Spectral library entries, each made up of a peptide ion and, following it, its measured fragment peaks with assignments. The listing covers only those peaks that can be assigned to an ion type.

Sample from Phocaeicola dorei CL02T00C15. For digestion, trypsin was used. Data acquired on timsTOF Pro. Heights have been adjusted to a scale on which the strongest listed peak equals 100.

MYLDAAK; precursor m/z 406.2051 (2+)
267.119 22 a2
289.191 27 y3
517.297 75 y5
680.355 100 y6
Confidence in the match: probable

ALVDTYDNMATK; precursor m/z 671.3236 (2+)
316.148 11 internal-VDT
319.197 11 y3
328.189 16 internal-LVD
399.220 24 b4
472.210 17 y8 2+
520.717 38 y9-H2O 2+
564.285 57 y5
579.259 23 y10 2+
626.793 13 y11-H2O 2+
627.298 16 y11-H2O 2+ 13C
662.316 23 precursor-H2O 2+
679.310 65 y6
842.370 91 y7
943.420 62 y8
1040.431 19 y9-H2O
1058.446 100 y9
1157.513 35 y10
1158.513 37 y10 13C
Confidence in the match: confident

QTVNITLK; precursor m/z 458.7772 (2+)
260.193 9 y2
311.172 22 b3-H2O
315.167 9 internal-TVN
361.246 39 y3
425.217 19 b4-H2O
426.198 10 b4-NH3
428.249 11 internal-TVNI
443.227 12 b4
449.772 66 precursor-H2O 2+
474.330 45 y4
538.299 17 b5-H2O
539.272 10 b5-NH3
571.346 21 y5-NH3
588.369 100 y5
639.346 21 b6-H2O
640.330 6 b6-NH3
687.436 54 y6
752.428 8 b7-H2O
788.484 26 y7
Confidence in the match: confident